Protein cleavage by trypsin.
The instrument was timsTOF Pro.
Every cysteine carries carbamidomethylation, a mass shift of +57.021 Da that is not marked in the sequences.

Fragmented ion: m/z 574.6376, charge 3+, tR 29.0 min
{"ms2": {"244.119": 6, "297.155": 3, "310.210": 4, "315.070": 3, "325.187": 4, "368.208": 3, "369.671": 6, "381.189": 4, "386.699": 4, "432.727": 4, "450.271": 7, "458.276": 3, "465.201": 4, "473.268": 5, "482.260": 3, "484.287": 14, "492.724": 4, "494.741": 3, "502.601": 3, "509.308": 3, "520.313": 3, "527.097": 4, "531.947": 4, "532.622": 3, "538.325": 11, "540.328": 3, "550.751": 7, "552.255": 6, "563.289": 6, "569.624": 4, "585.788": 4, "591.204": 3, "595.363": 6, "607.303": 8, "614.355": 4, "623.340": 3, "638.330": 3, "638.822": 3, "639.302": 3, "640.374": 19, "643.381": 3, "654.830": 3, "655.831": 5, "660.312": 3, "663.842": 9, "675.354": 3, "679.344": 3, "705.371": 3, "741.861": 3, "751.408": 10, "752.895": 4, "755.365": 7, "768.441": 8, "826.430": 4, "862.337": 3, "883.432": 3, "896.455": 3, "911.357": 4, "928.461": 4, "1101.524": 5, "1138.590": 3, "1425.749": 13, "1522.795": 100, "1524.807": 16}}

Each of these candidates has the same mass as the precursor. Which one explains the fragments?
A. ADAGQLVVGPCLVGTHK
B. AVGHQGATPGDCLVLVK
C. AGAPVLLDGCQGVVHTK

C, which is AGAPVLLDGCQGVVHTK.

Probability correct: 0.99
Peak identities:
297.155 b4
310.210 internal PVL
325.187 internal GAPV
484.287 y4
509.308 b6
538.325 internal PVLLD
550.751 y10++
607.303 y11++
623.340 y6-NH3
640.374 y6
654.830 y12-H2O++
663.842 y12++
751.408 y7-NH3
752.895 y14-H2O++
768.441 y7
928.461 y8
1425.749 y13
1522.795 y14